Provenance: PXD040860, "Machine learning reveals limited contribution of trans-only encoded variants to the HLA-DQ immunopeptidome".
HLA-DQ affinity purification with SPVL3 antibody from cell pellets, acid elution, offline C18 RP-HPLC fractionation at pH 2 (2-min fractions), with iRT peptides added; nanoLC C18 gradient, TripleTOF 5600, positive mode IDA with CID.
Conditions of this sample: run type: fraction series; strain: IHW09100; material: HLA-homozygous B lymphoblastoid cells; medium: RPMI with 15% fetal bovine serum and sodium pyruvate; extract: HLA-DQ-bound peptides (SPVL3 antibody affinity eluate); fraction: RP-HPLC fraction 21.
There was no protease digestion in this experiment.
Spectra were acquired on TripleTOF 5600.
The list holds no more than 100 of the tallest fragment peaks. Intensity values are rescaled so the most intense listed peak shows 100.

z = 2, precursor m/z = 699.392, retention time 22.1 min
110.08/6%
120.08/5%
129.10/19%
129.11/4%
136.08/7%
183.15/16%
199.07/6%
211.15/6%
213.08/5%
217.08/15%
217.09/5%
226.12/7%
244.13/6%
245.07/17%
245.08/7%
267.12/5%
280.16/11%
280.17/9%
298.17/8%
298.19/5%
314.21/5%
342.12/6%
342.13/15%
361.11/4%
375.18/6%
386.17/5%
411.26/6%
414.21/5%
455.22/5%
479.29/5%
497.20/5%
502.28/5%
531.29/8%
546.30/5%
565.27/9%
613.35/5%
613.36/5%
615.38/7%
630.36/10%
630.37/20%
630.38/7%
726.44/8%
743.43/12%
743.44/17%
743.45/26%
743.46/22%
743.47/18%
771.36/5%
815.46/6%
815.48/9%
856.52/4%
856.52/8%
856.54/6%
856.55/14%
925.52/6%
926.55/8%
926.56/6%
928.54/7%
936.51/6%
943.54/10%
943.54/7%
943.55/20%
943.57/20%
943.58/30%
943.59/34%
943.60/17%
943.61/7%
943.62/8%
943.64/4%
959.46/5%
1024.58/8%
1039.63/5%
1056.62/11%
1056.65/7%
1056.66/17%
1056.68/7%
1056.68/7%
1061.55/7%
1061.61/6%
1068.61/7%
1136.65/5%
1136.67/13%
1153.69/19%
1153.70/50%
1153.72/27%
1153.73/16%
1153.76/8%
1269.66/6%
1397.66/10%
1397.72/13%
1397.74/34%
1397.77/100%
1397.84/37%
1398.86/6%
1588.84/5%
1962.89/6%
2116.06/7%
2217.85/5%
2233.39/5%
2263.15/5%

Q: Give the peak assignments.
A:
- y3, 375.18
- y4, 531.29
- y5, 630.37
- y6, 743.45
- y7, 856.54
- y8, 943.57
- y9, 1056.65
- y10, 1153.70
- b2, 245.08
- b3, 342.13
- b4, 455.22
- y1-H2O, 129.10
- y2-NH3, 244.13
- y5-NH3, 613.35
- y6-NH3, 726.44
- y8-H2O, 925.52
- y8-NH3, 926.55
- y9-NH3, 1039.63
- y10-NH3, 1136.67
- a2, 217.08
- precursor, 1397.77
- int(PLS-H2O), 280.16
- int(PLS), 298.17
- int(LSI), 314.21
- int(PLSI), 411.26
- imm(R), 129.11

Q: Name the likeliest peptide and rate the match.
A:
1. DEPLSILVRNNK (confidence 99%)

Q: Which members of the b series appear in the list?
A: b2, b3 and b4.

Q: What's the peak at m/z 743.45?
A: Ion y6 is the peak at m/z 743.45: the last 6 residues (LVRNNK), charge 1+.

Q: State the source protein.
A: Ubiquitin-like protein ISG15 (ISG15, P05161), residues 79 to 90.